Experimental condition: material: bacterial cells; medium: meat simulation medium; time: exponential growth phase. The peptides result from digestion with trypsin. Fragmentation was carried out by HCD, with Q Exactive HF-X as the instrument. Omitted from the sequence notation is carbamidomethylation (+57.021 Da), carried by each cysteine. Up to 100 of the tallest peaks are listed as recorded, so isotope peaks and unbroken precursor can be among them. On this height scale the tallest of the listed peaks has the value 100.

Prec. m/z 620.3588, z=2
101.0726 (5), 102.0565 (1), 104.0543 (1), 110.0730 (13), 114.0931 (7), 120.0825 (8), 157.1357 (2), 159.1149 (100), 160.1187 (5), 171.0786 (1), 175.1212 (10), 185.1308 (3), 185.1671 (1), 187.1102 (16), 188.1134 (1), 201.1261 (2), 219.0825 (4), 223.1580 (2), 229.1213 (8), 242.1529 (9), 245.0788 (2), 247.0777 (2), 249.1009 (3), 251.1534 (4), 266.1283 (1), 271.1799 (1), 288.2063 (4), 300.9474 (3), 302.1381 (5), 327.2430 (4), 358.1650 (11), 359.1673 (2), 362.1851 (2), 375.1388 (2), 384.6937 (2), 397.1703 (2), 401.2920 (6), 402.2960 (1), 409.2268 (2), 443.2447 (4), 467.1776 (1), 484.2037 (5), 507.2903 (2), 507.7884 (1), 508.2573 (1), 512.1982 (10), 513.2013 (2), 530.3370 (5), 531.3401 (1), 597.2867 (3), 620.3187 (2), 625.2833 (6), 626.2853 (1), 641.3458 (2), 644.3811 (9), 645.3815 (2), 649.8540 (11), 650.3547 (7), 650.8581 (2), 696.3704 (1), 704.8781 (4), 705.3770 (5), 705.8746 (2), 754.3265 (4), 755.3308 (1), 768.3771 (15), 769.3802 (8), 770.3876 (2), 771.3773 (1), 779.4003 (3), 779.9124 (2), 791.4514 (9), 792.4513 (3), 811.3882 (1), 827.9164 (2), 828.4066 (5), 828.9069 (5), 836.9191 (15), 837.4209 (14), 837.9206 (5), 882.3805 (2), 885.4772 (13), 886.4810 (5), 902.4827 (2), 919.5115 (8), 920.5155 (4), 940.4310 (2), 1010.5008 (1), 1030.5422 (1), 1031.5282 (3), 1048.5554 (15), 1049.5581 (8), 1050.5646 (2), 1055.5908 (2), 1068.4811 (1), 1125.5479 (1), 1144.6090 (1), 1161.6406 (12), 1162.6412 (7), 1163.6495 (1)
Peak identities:
- 885.48: y7
- 175.12: y1
- 242.15: b3
- 530.34: y4
- 886.48: y7+i
- 443.24: y7²⁺
- 185.13: b2
- 1055.59: y9
- 157.14: a2
- 531.34: y4+i
- 102.06: imm(E)
Best match: LAGLPEELLER
Certainty: very likely
Other contenders: none
Modifications: none
Calculated monoisotopic mass: 1238.6871 Da
Intensity explained: 10%
Cleavages seen: 5 of 10
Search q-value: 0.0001
From protein: DNA mismatch repair protein MutS (mutS, A0AAW9K4J7)
Organism: Carnobacterium maltaromaticum
Precursor neutral mass: 1238.703 Da
Residues the ladder does not order: L1-A2, P5-E7, L8-E10
Likely interfering peptide: SVDMQHLEQFNELLR, charge 3, m/z 620.32; its peaks: b2 187.11, y2 288.21, b3 302.14, y3 401.29, y5 644.38, y6 791.45, b7 811.39, y7 919.51, b8 940.43, y8 1048.56, y9 1161.64